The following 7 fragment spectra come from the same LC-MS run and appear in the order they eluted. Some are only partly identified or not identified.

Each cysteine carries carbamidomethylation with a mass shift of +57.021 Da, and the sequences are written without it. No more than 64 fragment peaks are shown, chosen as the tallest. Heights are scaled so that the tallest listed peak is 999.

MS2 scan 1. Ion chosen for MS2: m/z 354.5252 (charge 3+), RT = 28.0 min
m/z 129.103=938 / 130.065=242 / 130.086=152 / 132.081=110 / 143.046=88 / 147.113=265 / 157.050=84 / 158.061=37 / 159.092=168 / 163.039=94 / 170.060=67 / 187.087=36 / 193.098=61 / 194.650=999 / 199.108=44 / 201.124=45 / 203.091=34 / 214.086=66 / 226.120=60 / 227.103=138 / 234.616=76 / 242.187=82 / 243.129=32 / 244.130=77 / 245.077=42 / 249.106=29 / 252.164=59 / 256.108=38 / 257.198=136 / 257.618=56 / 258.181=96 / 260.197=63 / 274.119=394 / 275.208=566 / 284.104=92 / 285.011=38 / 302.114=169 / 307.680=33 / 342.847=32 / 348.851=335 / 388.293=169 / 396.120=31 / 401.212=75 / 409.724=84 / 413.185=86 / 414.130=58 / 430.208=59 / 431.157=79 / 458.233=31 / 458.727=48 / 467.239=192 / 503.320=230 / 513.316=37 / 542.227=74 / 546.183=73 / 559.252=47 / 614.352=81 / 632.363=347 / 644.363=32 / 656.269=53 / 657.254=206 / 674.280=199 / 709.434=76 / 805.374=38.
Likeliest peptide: KDWEDIKK
Match confidence: confident, 99%
Mods: none
Precursor mass error: -1.4 ppm
Explained intensity: 80%
Protein match: Cyclin-dependent kinase 8 (CDK8, P49336)
Ion assignments: 194.65 y3^2; 129.10 y1-18; 275.21 y2; 274.12 int DW-28; 632.36 y5; 348.85 p-17^3; 147.11 y1; 503.32 y4; 657.25 b5-17; 674.28 b5; 467.24 y7^2; 302.11 int DW; 388.29 y3; 159.09 imm. W; 130.09 y1-17; 227.10 b2-17; 257.20 y2-18; 258.18 y2-17; 413.19 b3-17; 409.72 y6^2; 242.19 int IK; 614.35 y5-18; 431.16 int DWE; 244.13 b2; 401.21 y6-17^2; 542.23 b4-17; 546.18 int DWED; 226.12 b2-18; 430.21 b3; 252.16 y4^2; 656.27 b5-18; 458.73 y7-17^2; 559.25 b4; 245.08 int ED; 307.68 y5-18^2; 458.23 b7^2

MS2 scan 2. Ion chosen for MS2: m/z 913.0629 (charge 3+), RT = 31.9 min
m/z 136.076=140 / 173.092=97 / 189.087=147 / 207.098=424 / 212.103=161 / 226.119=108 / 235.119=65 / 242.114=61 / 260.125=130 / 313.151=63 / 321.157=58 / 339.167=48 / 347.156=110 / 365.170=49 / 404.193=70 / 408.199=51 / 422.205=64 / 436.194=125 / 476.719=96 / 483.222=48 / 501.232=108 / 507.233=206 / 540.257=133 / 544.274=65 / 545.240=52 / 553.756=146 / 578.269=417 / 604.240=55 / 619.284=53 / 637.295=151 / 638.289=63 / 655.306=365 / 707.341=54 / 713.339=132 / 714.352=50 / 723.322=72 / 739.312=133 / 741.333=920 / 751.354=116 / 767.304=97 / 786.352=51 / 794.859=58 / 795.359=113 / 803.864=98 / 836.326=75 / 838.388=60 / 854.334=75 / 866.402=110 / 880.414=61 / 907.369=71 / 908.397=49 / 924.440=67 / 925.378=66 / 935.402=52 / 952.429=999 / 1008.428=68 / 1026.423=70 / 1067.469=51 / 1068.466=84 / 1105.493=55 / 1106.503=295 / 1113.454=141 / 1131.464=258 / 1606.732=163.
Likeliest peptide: SNPHAAYPNPGPSTSQPQSSM[Oxidation]GYSATS
Match confidence: probable, 90%
Mods: oxidation on M21
Precursor mass error: -1.9 ppm
Explained intensity: 76%
Protein match: Cyclin-dependent kinase 8 (CDK8, P49336)
Ion assignments: 952.43 b9; 741.33 b7; 207.10 y2; 578.27 b6; 1106.50 b11; 1131.46 y11; 507.23 b5; 1606.73 b16; 212.10 int NP; 189.09 y2-18; 553.76 b11^2; 1113.45 y11-18; 136.08 imm. Y; 540.26 int PHAAY; 713.34 a7; 260.13 y3-18; 436.19 b4; 795.36 b16-17^2; 347.16 y4-18; 501.23 int PSTSQ; 226.12 int QP; 803.86 b16^2; 173.09 int AT; 476.72 b9^2; 1068.47 b21-17^2; 723.32 b7-18; 924.44 a9; 235.12 int PH; 313.15 int SQP; 242.11 int GPS; 838.39 b8; 794.86 b16-18^2; 1105.49 b22^2; 604.24 int PQSSM[Oxidation]G; 935.40 b9-17; 545.24 b11-17^2; 408.20 a4; 1067.47 y11-64; 365.17 y4; 339.17 int PGPS

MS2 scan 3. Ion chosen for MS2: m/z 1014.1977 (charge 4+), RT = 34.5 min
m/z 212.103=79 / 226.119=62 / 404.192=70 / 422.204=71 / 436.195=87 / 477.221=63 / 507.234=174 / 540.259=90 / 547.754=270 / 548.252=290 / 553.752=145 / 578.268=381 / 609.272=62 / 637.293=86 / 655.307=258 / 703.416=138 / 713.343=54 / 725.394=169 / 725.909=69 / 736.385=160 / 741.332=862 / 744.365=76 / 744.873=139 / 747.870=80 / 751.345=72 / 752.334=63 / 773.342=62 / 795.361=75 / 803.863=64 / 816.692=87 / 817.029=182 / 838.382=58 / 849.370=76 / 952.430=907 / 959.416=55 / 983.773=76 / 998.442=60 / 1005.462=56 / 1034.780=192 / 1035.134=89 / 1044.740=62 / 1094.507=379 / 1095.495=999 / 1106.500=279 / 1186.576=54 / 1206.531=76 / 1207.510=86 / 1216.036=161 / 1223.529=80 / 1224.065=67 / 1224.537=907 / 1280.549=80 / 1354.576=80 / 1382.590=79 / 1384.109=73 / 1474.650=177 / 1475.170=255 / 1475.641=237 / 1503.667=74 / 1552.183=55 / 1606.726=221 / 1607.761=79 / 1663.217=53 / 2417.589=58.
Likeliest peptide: SNPHAAYPNPGPSTSQPQSSMGYSATSQQPPQ[Deamidated]YSHQTH
Match confidence: possible, 60%
Alternatives: SNPHAAYPNPGPSTSQPQSSMGYSATSQQ[Deamidated]PPQYSHQTH [unlikely, 20%]; something else [unlikely, 20%]
Too few site-determining ions to place the modification firmly.
Ion assignments, taking the likeliest candidate: 1095.50 y9; 952.43 b9; 1224.54 y22^2; 741.33 b7; 578.27 b6; 548.25 y9^2; 1106.50 b11; 1606.73 b16; 1034.78 y29^3; 817.03 y22^3 isotope; 1474.65 y27^2; 507.23 b5; 1216.04 y22-17^2; 553.75 b11^2; 540.26 int PHAAY; 436.20 b4; 816.69 y22^3; 637.29 b13-17^2; 1223.53 y10; 212.10 int NP; 1382.59 y25^2; 1206.53 y10-17; 849.37 y15^2; 795.36 b16-17^2; 803.86 b16^2; 609.27 y5; 226.12 int QP; 998.44 y8; 838.38 b8; 959.42 y17^2

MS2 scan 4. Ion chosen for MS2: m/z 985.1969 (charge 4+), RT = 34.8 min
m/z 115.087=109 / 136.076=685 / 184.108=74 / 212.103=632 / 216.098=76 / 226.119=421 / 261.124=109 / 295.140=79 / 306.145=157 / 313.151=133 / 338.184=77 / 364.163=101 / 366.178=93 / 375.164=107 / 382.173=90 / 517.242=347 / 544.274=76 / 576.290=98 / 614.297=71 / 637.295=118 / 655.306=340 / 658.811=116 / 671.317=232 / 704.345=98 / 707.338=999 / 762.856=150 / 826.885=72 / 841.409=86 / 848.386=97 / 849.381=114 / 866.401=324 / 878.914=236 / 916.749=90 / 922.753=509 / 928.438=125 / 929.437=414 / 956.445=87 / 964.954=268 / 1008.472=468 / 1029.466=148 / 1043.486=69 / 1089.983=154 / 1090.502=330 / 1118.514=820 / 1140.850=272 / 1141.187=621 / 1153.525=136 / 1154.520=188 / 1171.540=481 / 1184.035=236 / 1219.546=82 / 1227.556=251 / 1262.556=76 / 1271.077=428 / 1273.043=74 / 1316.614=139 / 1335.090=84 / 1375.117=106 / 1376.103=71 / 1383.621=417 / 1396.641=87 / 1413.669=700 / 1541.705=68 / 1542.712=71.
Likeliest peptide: AAYPNPGPSTSQPQSSMGYSATSQQPPQYSHQTHRY selected as M+1
Match confidence: probable, 90%
Mods: none
Explained intensity: 84%
Protein match: Cyclin-dependent kinase 8 (CDK8, P49336)
Ion assignments: 707.34 y11^2; 1118.51 y19^2; 1413.67 y11; 136.08 imm. Y; 212.10 int PN; 1141.19 y31^3 isotope; 922.75 y24^3; 1171.54 b12; 1008.47 y17^2; 1271.08 y22^2; 226.12 int QP; 1383.62 y24^2; 929.44 y15^2; 517.24 b5; 1140.85 y31^3; 964.95 y16^2; 1227.56 y21^2; 1184.04 y20^2; 878.91 y14^2; 671.32 b7; 1154.52 b12-17; 306.15 b3; 762.86 y12-17^2; 1316.61 y10; 1153.53 b12-18; 313.15 int SQP; 928.44 y7; 658.81 y10^2; 261.12 int YP; 115.09 a2; 375.16 int YPN; 1375.12 y24-17^2; 704.35 y5; 576.29 y4; 366.18 int PNPG; 1396.64 b14; 956.45 b10; 841.41 y6; 1335.09 y23^2; 295.14 int SQP-18; 338.18 y2; 216.10 int SQ; 1262.56 y22-17^2; 184.11 int PN-28; 826.89 y13-17^2; 614.30 b6; 1043.49 b11

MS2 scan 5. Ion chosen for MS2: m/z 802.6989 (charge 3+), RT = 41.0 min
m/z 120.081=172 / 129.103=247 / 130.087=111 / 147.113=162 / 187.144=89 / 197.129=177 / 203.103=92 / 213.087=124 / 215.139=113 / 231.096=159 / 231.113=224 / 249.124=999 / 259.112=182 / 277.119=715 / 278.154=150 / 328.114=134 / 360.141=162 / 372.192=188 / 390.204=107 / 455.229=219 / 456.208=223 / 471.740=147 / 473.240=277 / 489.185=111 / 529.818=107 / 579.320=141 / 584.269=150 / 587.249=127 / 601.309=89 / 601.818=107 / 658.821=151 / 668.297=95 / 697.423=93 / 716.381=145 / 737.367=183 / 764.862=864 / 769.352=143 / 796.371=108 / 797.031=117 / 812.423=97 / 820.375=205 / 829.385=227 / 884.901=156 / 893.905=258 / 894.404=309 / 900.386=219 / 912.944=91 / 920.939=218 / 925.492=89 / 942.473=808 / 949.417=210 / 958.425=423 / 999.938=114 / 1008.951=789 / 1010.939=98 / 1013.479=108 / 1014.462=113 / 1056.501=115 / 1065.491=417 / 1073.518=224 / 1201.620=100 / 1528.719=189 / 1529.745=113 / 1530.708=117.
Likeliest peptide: EFLTEEEPDDKGDKKNQQQQ
Match confidence: probable, 90%
Mods: none
Precursor mass error: -9.7 ppm
Explained intensity: 58%
Protein match: Cyclin-dependent kinase 8 (CDK8, P49336)
Ion assignments: 249.12 a2; 764.86 y13^2; 1008.95 y17^2; 277.12 b2; 958.43 y16^2; 1065.49 y18^2; 894.40 y15^2 isotope; 473.24 b4-18; 893.91 y15^2; 829.39 y14^2; 1073.52 y9; 949.42 y16-18^2; 820.38 y14-18^2; 1528.72 y13; 372.19 b3-18; 120.08 imm. F; 231.10 int TE; 884.90 y15-18^2; 658.82 y11^2; 213.09 int PD; 797.03 p-17^3; 1056.50 y9-17; 999.94 y17-18^2; 215.14 int LT; 390.20 b3; 1201.62 y10; 187.14 int LT-28; 601.31 y10^2

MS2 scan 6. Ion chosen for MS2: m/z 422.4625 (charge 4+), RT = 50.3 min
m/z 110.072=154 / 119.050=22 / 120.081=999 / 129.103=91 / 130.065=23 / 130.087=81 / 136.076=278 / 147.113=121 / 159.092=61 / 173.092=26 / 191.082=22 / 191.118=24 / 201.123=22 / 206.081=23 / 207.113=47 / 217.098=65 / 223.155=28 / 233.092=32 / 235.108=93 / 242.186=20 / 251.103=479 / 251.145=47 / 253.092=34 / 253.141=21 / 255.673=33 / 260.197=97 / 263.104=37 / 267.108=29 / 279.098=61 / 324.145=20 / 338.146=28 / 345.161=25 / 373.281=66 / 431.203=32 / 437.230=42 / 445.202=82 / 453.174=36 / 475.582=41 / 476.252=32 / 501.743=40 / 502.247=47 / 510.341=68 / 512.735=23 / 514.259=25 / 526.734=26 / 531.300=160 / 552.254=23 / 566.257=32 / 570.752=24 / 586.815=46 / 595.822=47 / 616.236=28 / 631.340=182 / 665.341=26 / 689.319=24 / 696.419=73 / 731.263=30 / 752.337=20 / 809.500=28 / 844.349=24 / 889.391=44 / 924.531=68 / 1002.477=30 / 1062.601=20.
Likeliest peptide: FDYAEHDLWHIIK
Match confidence: confident, 99%
Mods: none
Precursor mass error: +0.4 ppm
Explained intensity: 78%
Ion assignments: 120.08 imm. F; 251.10 int DY-28; 136.08 imm. Y; 631.34 y10^2; 531.30 y8^2; 110.07 imm. H; 147.11 y1; 260.20 y2; 235.11 a2; 129.10 y1-18; 130.09 y1-17; 696.42 y5; 924.53 y7; 510.34 y4; 373.28 y3; 159.09 imm. W; 279.10 int DY; 595.82 y9^2; 586.82 y9-18^2; 437.23 int LWH; 475.58 y11^3; 263.10 b2; 453.17 int AEHD; 253.09 int HD; 255.67 y4^2; 267.11 int EH; 338.15 int AEH; 809.50 y6; 552.25 int HDLW; 242.19 y2-18; 324.15 int WH

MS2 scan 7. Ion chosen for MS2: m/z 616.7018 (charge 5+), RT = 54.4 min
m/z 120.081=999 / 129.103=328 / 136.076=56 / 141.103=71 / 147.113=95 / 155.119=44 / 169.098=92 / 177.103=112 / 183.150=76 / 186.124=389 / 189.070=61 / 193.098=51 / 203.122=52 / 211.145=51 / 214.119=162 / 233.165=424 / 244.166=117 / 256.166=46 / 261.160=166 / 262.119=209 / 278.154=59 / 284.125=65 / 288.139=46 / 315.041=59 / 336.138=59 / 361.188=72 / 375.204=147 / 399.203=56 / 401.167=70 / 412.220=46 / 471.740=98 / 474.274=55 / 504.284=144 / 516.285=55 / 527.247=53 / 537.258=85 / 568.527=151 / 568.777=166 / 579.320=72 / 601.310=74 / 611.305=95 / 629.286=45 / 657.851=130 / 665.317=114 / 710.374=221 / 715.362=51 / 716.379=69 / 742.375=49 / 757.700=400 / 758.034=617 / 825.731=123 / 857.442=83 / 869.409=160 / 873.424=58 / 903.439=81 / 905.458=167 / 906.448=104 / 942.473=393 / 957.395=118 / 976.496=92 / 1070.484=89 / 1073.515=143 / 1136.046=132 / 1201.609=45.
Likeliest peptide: IFNVMGFPADKDWEDIKKMPEHSTLM
Match confidence: probable, 90%
Mods: none
Precursor mass error: +2.4 ppm
Explained intensity: 46%
Protein match: Cyclin-dependent kinase 8 (CDK8, P49336)
Ion assignments: 120.08 imm. F; 758.03 y19^3 isotope; 233.17 a2; 757.70 y19^3; 261.16 b2; 869.41 y22^3; 375.20 b3; 1073.52 y9; 1136.05 y19^2; 657.85 y11^2; 825.73 y21^3; 537.26 y9^2; 601.31 y10^2; 361.19 int FNV; 284.13 int PAD; 336.14 int MGF; 474.27 b4; 527.25 int PADKD; 715.36 y12^2; 412.22 int PADK; 288.14 int VMG; 1201.61 y10

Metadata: The biological material was derived from Homo sapiens. Fragmentation: HCD.